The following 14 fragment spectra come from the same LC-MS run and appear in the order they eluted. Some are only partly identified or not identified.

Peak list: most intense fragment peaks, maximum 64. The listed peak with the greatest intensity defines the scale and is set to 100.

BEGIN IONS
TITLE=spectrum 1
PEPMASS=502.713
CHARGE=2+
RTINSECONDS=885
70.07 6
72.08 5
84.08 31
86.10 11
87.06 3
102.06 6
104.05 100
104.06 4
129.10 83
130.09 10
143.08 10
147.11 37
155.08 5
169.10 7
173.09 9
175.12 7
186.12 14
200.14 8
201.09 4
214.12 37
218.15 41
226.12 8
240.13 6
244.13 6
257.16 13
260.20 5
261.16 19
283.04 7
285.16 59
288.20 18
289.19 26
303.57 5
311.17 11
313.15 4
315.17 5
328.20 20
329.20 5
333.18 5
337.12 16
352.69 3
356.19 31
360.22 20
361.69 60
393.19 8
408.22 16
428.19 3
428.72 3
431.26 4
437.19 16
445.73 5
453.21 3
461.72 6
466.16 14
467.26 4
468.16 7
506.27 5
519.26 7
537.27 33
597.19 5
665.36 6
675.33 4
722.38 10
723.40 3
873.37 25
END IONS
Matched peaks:
m/z 104.05: M immonium
m/z 129.10: y1-H2O
m/z 361.69: y6++
m/z 147.11: y1
m/z 537.27: y4
m/z 84.08: K-NH3 immonium
m/z 873.37: y7
m/z 261.16: y2
m/z 437.19: y7++
m/z 337.12: internal C(triox)GK
m/z 408.22: y3
m/z 466.16: internal C(triox)GKE
m/z 130.09: y1-NH3
m/z 722.38: y6
m/z 283.04: b2
m/z 519.26: y4-H2O
m/z 468.16: b4
m/z 244.13: y2-NH3
m/z 665.36: y5
m/z 102.06: E immonium
m/z 315.17: internal GKE
m/z 597.19: b5
m/z 333.18: y5++
m/z 428.19: y7-H2O++
m/z 87.06: N immonium
m/z 352.69: y6-H2O++
Assignment: MC(triox)GKEFNK 90%
Residues whose order the peaks leave open: none

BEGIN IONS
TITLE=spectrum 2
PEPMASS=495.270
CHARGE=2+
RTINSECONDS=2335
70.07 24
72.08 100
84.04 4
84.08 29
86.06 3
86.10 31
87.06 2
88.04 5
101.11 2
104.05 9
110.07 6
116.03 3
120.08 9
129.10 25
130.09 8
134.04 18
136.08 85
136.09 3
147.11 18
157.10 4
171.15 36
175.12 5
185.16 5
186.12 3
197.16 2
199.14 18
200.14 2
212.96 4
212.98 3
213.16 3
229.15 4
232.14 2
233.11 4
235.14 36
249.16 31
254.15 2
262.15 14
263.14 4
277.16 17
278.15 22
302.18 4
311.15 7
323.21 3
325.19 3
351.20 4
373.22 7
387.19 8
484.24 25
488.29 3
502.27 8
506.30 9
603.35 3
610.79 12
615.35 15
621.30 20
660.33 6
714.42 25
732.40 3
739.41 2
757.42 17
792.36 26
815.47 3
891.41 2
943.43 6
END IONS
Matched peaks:
m/z 72.08: V immonium
m/z 136.08: Y immonium
m/z 86.10: L/I immonium
m/z 84.08: K-NH3 immonium
m/z 484.24: y5
m/z 129.10: internal GV-CO
m/z 70.07: P immonium
m/z 134.04: y1
m/z 757.42: b7
m/z 506.30: b4
m/z 387.19: y4
m/z 88.04: D immonium
m/z 233.11: y2
m/z 351.20: internal PPGV
m/z 302.18: b5++
m/z 157.10: internal GV
m/z 116.03: y1-H2O
m/z 488.29: b4-H2O
m/z 603.35: b5
m/z 739.41: b7-H2O
m/z 254.15: internal PGV
m/z 101.11: a1
Assignment: KYTLPPGVD 45%; alternatively something unlisted 55%

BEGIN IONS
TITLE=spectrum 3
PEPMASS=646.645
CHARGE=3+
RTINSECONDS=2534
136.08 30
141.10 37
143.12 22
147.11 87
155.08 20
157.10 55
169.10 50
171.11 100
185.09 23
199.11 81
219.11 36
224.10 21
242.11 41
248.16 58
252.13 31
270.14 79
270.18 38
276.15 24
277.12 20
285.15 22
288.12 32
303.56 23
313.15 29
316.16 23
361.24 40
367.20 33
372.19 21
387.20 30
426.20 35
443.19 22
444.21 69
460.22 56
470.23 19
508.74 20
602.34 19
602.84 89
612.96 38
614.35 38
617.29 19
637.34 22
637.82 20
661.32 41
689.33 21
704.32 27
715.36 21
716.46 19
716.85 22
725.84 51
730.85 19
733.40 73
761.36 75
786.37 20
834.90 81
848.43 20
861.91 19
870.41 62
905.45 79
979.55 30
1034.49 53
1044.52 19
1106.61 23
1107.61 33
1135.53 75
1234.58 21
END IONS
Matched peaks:
m/z 171.11: a2
m/z 147.11: y1
m/z 834.90: y14++
m/z 199.11: b2
m/z 270.14: b3
m/z 905.45: y7
m/z 761.36: y13++
m/z 1135.53: y9
m/z 733.40: y5
m/z 870.41: y15++
m/z 460.22: y3-H2O
m/z 1034.49: y8
m/z 725.84: y12++
m/z 169.10: internal PA
m/z 661.32: y11++
m/z 612.96: y16+++
m/z 141.10: internal PA-CO
m/z 219.11: internal AF
m/z 367.20: y5++
m/z 288.12: internal AES
m/z 252.13: b3-H2O
m/z 387.20: internal PAFA
m/z 704.32: b7
m/z 276.15: y2
m/z 316.16: internal PAF
m/z 508.74: y8-H2O++
m/z 848.43: y6
m/z 617.29: b6
m/z 730.85: b14++
Assignment: TPAFAESVTEGDVRW(ox)EK 85%; alternatively something unlisted 15%
Residues whose order the peaks leave open: V13-R14

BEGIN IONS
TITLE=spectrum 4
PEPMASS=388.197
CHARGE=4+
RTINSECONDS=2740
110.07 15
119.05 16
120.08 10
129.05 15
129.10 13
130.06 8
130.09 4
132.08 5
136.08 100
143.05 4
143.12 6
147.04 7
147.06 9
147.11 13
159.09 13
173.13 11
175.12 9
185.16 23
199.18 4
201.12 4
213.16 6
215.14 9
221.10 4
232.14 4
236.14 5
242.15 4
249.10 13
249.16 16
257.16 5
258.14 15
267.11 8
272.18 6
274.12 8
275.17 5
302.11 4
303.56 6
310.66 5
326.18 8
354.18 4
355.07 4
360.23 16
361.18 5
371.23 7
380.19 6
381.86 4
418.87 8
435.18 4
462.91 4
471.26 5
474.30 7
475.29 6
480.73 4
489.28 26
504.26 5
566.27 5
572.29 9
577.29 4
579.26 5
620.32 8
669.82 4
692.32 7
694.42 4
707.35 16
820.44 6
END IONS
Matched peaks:
m/z 136.08: Y immonium
m/z 489.28: y4
m/z 249.16: a2
m/z 707.35: y6
m/z 360.23: y3
m/z 110.07: H immonium
m/z 129.10: y1-H2O
m/z 159.09: W immonium
m/z 147.11: y1
m/z 249.10: internal EH-H2O
m/z 173.13: internal LS-CO
m/z 572.29: y9++
m/z 267.11: internal EH
m/z 620.32: y5
m/z 820.44: y7
m/z 380.19: internal LEH
m/z 566.27: internal LEHW
m/z 310.66: y5++
m/z 471.26: y4-H2O
m/z 236.14: y4-H2O++
m/z 354.18: y6++
m/z 130.09: y1-NH3
m/z 201.12: internal LS
m/z 381.86: y9+++
Assignment: YLEHWLSMEGRK isolated at M+1 99%
Residues whose order the peaks leave open: Y1-E3, H4-W5, G10-R11

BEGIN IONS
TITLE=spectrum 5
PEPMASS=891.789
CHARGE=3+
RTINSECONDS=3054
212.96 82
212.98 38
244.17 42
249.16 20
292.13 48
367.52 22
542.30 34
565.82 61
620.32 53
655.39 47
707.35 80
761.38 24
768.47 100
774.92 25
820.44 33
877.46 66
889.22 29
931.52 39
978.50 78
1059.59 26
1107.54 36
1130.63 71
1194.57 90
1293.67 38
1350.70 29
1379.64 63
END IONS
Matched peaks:
m/z 768.47: b7
m/z 1194.57: y11
m/z 707.35: y6
m/z 978.50: y9
m/z 1130.63: b10
m/z 877.46: y8
m/z 1379.64: y13
m/z 565.82: b10++
m/z 620.32: y5
m/z 292.13: internal YQ
m/z 655.39: b6
m/z 931.52: b8
m/z 1293.67: b11
m/z 1107.54: y10
m/z 542.30: b5
m/z 820.44: y7
m/z 1350.70: b12
m/z 1059.59: b9
Assignment: RQTGVLLYQAYGQSETGISC(pam)GTLR isolated at M+1 99%
Residues whose order the peaks leave open: R1-V5, C20-R24

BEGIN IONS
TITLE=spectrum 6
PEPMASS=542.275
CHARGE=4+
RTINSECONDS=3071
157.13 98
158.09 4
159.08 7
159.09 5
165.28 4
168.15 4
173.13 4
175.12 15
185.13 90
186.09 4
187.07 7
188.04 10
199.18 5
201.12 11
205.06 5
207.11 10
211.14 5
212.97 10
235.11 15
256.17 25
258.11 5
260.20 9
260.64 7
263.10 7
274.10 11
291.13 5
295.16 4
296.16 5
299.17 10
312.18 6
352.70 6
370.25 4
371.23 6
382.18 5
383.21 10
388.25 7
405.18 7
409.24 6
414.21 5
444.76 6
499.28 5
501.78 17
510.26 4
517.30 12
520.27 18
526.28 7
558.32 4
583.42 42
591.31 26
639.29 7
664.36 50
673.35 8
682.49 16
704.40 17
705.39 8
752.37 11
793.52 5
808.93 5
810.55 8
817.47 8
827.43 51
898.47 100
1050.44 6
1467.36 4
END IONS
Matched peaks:
m/z 591.31: y5
m/z 520.27: y4
m/z 501.78: y9++
m/z 704.40: y6
m/z 175.12: y1
m/z 274.10: internal SAD
m/z 299.17: internal LNA
m/z 383.21: y3
m/z 817.47: y7
m/z 673.35: y12++
m/z 639.29: b12++
m/z 260.64: y4++
m/z 352.70: y6++
m/z 1050.44: b10
m/z 409.24: y7++
m/z 444.76: y8++
m/z 312.18: y2
m/z 205.06: b2
m/z 808.93: y15++
m/z 296.16: y5++
m/z 558.32: y10++
m/z 158.09: y1-NH3
Assignment: GM(ox)TDKLSADDLNALIAHAHR isolated at M+1 99%
Residues whose order the peaks leave open: G1-M2, T3-K5, L6-A8

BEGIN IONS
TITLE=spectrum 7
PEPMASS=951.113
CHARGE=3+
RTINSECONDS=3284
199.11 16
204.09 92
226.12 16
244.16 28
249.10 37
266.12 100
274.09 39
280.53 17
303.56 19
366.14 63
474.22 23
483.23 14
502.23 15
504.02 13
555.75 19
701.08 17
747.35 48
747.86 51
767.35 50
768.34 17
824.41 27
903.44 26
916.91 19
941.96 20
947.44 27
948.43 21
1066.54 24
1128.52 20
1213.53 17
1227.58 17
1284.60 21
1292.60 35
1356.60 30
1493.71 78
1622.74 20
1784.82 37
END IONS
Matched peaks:
m/z 266.12: b2
m/z 1493.71: y12
m/z 747.86: y12++ isotope
m/z 767.35: b6
m/z 747.35: y12++
m/z 249.10: b2-NH3
m/z 1292.60: y21++
m/z 1356.60: b11
m/z 824.41: y6
m/z 947.44: b8-H2O
m/z 1066.54: y8
m/z 474.22: b8-H2O++
m/z 948.43: b8-NH3
m/z 1128.52: b9
m/z 1622.74: y13
m/z 555.75: b9-H2O++
m/z 1227.58: b10
m/z 226.12: internal QP
m/z 199.11: internal PT
m/z 483.23: b8++
Assignment: HQPQEFPTYVEPTNDEIC(pam)EAFRK isolated at M+2 90%
Residues whose order the peaks leave open: H1-Q2, P3-F6, P7-T8, P12-D15, E16-I17, C18-K23

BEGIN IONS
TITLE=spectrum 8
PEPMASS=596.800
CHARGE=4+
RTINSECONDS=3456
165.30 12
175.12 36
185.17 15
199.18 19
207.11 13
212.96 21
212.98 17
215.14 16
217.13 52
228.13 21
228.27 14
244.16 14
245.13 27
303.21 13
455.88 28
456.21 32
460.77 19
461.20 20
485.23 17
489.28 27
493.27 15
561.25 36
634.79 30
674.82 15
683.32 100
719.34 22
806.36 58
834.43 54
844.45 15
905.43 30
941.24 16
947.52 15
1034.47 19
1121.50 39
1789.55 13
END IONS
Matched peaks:
m/z 683.32: y12++
m/z 806.36: y7
m/z 834.43: b7
m/z 217.13: internal PF-CO
m/z 1121.50: y10
m/z 175.12: y1
m/z 561.25: y10++
m/z 456.21: y12+++ isotope
m/z 905.43: y8
m/z 634.79: y11++
m/z 455.88: y12+++
m/z 489.28: y4
m/z 245.13: internal PF
m/z 719.34: y6
m/z 228.13: internal NL
m/z 461.20: internal PFSE
m/z 1034.47: y9
m/z 947.52: b8
m/z 303.21: y2
Assignment: TKEIFTNLAPFSEVSDDGEKR isolated at M+1 99%
Residues whose order the peaks leave open: T1-N7, G18-E19

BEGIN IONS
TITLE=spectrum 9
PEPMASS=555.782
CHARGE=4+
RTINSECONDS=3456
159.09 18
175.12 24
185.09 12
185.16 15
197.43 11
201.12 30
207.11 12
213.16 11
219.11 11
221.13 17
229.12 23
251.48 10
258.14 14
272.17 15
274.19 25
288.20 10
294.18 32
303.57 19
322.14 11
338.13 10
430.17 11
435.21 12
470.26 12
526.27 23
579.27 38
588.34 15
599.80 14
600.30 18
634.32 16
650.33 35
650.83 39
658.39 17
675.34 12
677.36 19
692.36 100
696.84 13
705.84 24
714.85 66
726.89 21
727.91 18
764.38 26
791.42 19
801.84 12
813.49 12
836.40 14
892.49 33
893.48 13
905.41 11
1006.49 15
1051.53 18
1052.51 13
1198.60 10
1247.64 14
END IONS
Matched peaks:
m/z 692.36: b6
m/z 714.85: y11++
m/z 650.83: y10++ isotope
m/z 579.27: b5
m/z 650.33: y10++
m/z 294.18: y2
m/z 201.12: internal VE-CO
m/z 764.38: y12++
m/z 705.84: y11-H2O++
m/z 229.12: internal VE
m/z 526.27: y8++
m/z 791.42: b7
m/z 600.30: y9++ isotope
m/z 1051.53: y8
m/z 634.32: y5
m/z 185.16: internal LV-CO
m/z 599.80: y9++
m/z 258.14: b2
m/z 675.34: b6-NH3
m/z 322.14: internal TYG
m/z 213.16: internal LV
m/z 1198.60: y9
Assignment: KETYGLVETFNFRPNEFK isolated at M+1 99%
Residues whose order the peaks leave open: K1-E2, T3-G5, N11-R13, P14-E16, F17-K18

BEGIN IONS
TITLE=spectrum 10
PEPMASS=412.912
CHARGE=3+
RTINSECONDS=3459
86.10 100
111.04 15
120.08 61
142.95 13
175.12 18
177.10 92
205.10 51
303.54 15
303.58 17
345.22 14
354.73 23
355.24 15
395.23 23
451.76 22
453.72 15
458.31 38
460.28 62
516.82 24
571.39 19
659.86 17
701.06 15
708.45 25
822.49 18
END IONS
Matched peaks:
m/z 86.10: L/I immonium
m/z 177.10: a2
m/z 460.28: y8++
m/z 120.08: F immonium
m/z 205.10: b2
m/z 458.31: y4
m/z 708.45: y6
m/z 516.82: y9++
m/z 354.73: y6++
m/z 451.76: y8-NH3++
m/z 571.39: y5
m/z 175.12: y1
m/z 822.49: y7
m/z 345.22: y3
Assignment: GFLPNHLLGIR 99%
Residues whose order the peaks leave open: G1-F2, G9-I10

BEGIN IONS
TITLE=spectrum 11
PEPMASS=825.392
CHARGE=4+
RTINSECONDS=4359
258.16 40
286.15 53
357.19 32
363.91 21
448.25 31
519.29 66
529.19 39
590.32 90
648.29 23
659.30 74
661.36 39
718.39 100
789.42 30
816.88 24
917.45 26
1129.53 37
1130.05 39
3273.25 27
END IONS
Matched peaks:
m/z 718.39: y8
m/z 590.32: y6
m/z 659.30: y15++
m/z 519.29: y5
m/z 286.15: b2
m/z 258.16: a2
m/z 529.19: internal PGN(deam)GSD
m/z 661.36: y7
m/z 357.19: b3
m/z 448.25: y4
m/z 789.42: y9
m/z 917.45: b17-H2O++
Assignment: WVAPFTSGDKIGC(pam)FALSEPGN(deam)GSDAGAAATTAR isolated at M+1 90%
Residues whose order the peaks leave open: W1-V2, P4-E18, P19-D24, T30-R33

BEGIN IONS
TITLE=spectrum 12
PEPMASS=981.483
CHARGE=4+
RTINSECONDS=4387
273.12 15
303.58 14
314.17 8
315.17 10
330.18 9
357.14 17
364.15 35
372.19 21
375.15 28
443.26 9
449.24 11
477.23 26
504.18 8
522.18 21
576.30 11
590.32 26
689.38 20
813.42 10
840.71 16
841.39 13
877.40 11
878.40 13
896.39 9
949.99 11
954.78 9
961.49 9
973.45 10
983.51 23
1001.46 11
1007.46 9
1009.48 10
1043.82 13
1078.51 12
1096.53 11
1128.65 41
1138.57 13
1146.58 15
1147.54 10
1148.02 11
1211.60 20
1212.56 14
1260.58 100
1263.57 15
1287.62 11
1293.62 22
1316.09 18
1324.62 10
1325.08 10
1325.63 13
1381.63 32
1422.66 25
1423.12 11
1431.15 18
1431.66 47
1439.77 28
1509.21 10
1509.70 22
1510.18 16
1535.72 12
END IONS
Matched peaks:
m/z 1260.58: y20++
m/z 1431.66: y23++ isotope
m/z 364.15: b3
m/z 1381.63: y22++
m/z 477.23: b4
m/z 590.32: b5
m/z 1422.66: y23-NH3++
m/z 1509.70: y25++ isotope
m/z 372.19: internal VSQG
m/z 689.38: b6
m/z 1316.09: y21-NH3++
m/z 1431.15: y23++
m/z 840.71: y20+++
m/z 273.12: internal SQG
m/z 878.40: y7-H2O
m/z 449.24: a4
m/z 1147.54: y18++
m/z 1324.62: y21++
m/z 1509.21: y25++
m/z 1009.48: y8
m/z 896.39: y7
m/z 961.49: b9
Assignment: YAELLVSQGVVNQPEYEEEISKYDKIC(pam)EEAFAR isolated at M+2 90%
Residues whose order the peaks leave open: Y1-E3, S7-Q8, P14-E15, Y16-K25, C27-R33

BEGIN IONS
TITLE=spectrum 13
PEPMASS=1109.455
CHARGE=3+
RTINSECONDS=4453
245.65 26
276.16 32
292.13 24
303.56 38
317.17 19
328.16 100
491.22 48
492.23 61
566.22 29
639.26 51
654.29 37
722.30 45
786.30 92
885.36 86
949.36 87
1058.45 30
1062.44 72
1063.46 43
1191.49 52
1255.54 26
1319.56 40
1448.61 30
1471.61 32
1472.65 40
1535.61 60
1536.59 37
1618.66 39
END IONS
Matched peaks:
m/z 328.16: b3
m/z 786.30: y6
m/z 949.36: y7
m/z 1062.44: y8
m/z 492.23: y4
m/z 1535.61: y12
m/z 1191.49: y9
m/z 491.22: b4
m/z 1319.56: y10
m/z 1618.66: y13-CH4SO
m/z 654.29: b5
m/z 276.16: y2
m/z 1058.45: b9
m/z 1448.61: y11
m/z 292.13: internal QY
Assignment: AQQYYFDAAEAEAWM(ox)SEQELYMM(diox)SEEK 50%; alternatively AQQYYFDAAEAEAWM(ox)SEQELYM(diox)MSEEK 35%; alternatively AQQYYFDAAEAEAW(ox)MSEQELYM(diox)MSEEK 5%
Too few site-determining ions to place the modification firmly.

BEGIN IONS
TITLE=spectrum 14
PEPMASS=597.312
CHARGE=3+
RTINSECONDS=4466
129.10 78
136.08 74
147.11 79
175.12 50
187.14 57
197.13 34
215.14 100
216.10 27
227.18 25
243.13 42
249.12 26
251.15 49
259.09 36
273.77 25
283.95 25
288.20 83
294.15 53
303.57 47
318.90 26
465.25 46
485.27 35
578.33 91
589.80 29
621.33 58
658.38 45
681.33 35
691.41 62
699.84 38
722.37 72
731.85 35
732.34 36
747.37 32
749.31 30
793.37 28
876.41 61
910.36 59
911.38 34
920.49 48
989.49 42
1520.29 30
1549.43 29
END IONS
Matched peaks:
m/z 578.33: b5
m/z 147.11: y1
m/z 129.10: y1-H2O
m/z 722.37: y6
m/z 691.41: b6
m/z 621.33: y5
m/z 294.15: y2
m/z 251.15: b2
m/z 920.49: b8
m/z 465.25: b4
m/z 658.38: y6-CH4SO
Assignment: IHVDILNDFTLDVM(ox)K isolated at M+1 99%
Residues whose order the peaks leave open: I1-H2, V3-D4, N7-D8, L11-V13

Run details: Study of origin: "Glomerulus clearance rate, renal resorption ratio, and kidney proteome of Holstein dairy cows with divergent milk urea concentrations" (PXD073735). Organism(s): Bos taurus. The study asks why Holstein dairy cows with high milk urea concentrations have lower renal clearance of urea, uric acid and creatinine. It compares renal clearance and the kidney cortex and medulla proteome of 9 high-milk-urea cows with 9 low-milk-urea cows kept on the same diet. Conditions of this sample: strain: German Holstein; material: kidney cortex and medulla; medium: total mixed ration, 15% crude protein. The proteins were cleaved with trypsin. Run on Q Exactive HF.